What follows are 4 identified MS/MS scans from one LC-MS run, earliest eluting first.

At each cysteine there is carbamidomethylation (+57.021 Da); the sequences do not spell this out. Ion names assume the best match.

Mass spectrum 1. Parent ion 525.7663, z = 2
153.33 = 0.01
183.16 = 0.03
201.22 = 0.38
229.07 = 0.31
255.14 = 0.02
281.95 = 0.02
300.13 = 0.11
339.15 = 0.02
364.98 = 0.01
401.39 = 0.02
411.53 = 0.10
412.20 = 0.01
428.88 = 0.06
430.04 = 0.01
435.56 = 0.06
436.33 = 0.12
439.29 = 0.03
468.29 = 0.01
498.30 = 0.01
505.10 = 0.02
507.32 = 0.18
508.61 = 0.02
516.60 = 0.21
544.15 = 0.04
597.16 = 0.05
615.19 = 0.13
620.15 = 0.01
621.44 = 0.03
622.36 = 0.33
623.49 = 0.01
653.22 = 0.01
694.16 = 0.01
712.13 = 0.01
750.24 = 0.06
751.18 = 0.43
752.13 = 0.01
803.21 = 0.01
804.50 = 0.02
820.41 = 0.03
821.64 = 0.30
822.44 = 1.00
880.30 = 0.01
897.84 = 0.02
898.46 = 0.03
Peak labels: 822.44 is y7; 751.18 is y6; 201.22 is a2; 622.36 is y5; 229.07 is b2; 516.60 is prec-H2O 2+; 507.32 is y4; 615.19 is b6; 436.33 is y3; 300.13 is b3; 411.53 is y7 2+; 597.16 is b6-H2O; 544.15 is b5; 898.46 is b8; 339.15 is y2; 752.13 is y6 M+1; 623.49 is y5 M+1
Peptide call: DLAEDAPWK(+6) (confident, 99%)
Bonds covered: 7 of 8
Observed mass: 1049.518 Da

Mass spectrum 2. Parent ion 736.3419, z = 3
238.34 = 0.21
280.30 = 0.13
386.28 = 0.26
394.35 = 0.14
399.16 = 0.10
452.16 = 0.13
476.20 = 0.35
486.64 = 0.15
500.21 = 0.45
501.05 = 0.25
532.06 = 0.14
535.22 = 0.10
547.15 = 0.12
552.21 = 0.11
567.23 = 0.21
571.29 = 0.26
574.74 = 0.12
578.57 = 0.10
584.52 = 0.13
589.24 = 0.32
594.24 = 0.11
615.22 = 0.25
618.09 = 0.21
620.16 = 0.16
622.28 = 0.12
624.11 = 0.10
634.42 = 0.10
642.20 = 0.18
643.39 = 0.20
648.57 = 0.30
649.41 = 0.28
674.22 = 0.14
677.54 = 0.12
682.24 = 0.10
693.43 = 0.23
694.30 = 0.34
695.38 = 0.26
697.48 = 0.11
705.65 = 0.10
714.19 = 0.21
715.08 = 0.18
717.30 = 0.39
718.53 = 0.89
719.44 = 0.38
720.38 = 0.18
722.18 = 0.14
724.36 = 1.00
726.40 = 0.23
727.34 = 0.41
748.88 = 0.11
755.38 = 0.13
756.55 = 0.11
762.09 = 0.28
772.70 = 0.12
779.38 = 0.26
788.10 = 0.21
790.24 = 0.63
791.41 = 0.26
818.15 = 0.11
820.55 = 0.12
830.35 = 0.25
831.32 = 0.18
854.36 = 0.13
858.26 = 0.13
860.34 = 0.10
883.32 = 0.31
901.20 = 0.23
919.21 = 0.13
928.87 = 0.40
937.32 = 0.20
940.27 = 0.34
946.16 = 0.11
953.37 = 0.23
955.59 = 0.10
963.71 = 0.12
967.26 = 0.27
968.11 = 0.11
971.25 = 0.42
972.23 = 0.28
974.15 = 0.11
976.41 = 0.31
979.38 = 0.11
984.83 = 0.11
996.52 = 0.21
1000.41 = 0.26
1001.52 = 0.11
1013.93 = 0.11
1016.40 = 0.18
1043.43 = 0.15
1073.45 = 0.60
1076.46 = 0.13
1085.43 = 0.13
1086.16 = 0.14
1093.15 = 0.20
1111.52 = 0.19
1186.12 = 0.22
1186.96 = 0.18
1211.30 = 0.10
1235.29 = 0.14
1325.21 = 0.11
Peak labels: 928.87 is b16 2+; 976.41 is b17-H2O 2+; 615.22 is b5-H2O; 788.10 is y14 2+; 567.23 is y5; 238.34 is y2; 1043.43 is y9; 452.16 is y4; 858.26 is y7; 622.28 is y11 2+; 547.15 is b9 2+; 1013.93 is b18 2+; 974.15 is y17 2+
Peptide call: EMEENFALEAANYQDTIGR(+6) (confident, 99%)
Bonds covered: 11 of 18
Source protein: Vimentin (Vim, P20152)
Observed mass: 2206.004 Da

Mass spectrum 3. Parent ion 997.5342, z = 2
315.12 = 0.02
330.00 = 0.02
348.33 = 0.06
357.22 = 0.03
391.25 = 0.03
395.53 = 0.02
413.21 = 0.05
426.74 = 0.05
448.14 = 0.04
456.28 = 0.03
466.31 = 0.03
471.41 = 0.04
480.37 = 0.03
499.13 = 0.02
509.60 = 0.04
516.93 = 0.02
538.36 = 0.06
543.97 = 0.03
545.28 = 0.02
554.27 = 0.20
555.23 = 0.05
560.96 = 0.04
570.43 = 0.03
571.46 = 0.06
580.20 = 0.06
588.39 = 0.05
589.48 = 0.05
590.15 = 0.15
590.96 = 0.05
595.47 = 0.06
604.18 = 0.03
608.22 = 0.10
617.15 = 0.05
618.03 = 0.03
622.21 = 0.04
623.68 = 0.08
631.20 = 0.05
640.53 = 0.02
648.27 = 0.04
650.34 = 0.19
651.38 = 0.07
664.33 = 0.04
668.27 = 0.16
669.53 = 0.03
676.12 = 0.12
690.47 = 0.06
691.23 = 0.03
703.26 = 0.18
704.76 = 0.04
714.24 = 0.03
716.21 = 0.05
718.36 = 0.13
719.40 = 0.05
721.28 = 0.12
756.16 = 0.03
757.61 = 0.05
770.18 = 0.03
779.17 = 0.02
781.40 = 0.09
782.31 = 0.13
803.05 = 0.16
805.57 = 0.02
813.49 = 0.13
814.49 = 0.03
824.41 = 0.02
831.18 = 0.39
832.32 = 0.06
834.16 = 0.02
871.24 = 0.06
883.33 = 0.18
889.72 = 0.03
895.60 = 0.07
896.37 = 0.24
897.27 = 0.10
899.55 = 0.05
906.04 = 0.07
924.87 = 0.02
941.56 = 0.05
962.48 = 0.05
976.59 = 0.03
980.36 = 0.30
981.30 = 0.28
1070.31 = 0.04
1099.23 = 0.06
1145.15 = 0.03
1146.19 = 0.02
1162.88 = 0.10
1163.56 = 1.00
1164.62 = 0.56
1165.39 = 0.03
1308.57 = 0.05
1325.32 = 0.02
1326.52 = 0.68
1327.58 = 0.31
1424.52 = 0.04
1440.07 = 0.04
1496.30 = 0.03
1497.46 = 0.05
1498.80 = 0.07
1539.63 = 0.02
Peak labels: 1163.56 is y11; 1326.52 is y12; 1164.62 is y11 M+1; 831.18 is b8; 1327.58 is y12 M+1; 896.37 is y8; 554.27 is y5-NH3; 650.34 is b7-H2O; 668.27 is b7; 813.49 is b8-H2O; 897.27 is y8 M+1; 781.40 is y7; 651.38 is b7-H2O M+1; 832.32 is b8 M+1; 1308.57 is y12-H2O; 456.28 is y4; 814.49 is b8-H2O M+1; 357.22 is a4
Peptide call: AIAELGIYPAVDPLDSTSR(+6) (confident, 99%)
Bonds covered: 5 of 18
Source protein: ATP synthase F(1) complex catalytic subunit beta, mitochondrial (Atp5f1b, P56480)
Observed mass: 1993.054 Da

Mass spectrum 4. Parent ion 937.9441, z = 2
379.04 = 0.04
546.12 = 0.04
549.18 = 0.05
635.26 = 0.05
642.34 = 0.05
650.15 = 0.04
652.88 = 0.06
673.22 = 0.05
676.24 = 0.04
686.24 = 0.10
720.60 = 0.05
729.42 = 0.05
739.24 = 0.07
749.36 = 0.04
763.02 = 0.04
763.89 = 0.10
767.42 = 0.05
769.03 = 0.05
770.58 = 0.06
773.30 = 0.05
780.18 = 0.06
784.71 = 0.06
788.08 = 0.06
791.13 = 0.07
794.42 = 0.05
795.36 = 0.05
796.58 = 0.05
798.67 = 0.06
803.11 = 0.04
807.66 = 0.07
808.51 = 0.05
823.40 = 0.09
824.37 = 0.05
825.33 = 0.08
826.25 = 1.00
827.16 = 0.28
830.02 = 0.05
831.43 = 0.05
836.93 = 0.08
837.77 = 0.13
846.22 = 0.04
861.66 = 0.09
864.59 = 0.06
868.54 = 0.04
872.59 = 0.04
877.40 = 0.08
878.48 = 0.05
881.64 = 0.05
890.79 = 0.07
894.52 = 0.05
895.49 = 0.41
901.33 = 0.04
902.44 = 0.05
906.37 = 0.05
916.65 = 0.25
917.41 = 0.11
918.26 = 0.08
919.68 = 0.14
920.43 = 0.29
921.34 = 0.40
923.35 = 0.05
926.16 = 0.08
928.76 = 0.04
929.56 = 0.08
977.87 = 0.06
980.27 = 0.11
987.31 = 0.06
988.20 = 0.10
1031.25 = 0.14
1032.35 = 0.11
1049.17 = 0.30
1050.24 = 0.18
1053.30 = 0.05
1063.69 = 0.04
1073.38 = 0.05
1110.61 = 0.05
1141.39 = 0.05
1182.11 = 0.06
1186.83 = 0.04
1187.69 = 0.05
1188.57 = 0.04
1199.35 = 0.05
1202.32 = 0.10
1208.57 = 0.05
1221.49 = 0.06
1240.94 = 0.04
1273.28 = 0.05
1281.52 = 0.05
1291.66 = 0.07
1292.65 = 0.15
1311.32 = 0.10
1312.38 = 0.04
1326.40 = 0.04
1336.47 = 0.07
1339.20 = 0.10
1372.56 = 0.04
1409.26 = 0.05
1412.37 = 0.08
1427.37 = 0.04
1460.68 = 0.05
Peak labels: 826.25 is y7; 921.34 is y8-H2O; 1049.17 is b9; 827.16 is y7 M+1; 1050.24 is b9 M+1; 1031.25 is b9-H2O; 1032.35 is b9-H2O M+1; 1311.32 is y11; 1412.37 is y12; 780.18 is a7; 1312.38 is y11 M+1; 546.12 is b5-H2O
Peptide call: YADLTEDQLPSCESLK(+6) (confident, 99%)
Bonds covered: 3 of 15
Source protein: Phosphoglycerate mutase 1 (Pgam1, Q9DBJ1)
Observed mass: 1873.874 Da

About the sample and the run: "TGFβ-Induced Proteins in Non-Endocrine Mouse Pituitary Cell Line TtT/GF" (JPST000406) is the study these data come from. The analysed material came from Mus musculus. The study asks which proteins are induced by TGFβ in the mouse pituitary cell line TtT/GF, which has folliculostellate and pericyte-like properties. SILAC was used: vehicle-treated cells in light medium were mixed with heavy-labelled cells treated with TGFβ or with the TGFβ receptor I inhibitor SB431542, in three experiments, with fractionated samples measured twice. Sample details: strain: TtT/GF; material: cultured cells; silac mix: vehicle (light) and SB431542 TGFβ receptor I inhibitor (heavy); fraction: fraction 1. Protease for the digest: trypsin. Instrument used: LTQ Orbitrap. MS2 resolution: low (0.5 m/z tolerance).